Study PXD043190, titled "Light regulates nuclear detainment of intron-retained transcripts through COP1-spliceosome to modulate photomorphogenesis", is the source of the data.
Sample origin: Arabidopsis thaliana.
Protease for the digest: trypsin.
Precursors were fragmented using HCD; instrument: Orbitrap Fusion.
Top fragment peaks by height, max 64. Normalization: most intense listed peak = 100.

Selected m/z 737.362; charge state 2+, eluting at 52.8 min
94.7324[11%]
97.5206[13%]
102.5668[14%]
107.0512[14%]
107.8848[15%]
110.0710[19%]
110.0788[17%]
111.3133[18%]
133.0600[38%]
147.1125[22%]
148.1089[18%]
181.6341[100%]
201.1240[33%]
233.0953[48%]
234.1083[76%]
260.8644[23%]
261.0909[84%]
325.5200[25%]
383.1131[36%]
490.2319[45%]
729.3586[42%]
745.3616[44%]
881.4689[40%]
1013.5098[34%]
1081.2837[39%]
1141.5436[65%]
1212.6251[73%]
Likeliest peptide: MEVTQRPPMAVTN
Confidence: 0.99
Runners-up: -
PTMs: none; Molecular formula: C61H104N18O20S2; Matched intensity: 46%; Cleavages seen: 6 of 12; Specificity: one end was not made by the enzyme; Order not shown by the fragments: M1-E2, V3-T4, Q5-R6, P7-A10
Assignments: 133.0600 y1, 201.1240 internal VT, 233.0953 a2, 234.1083 y2, 261.0909 b2, 729.3586 y7, 745.3616 b6, 1013.5098 y9, 1141.5436 b10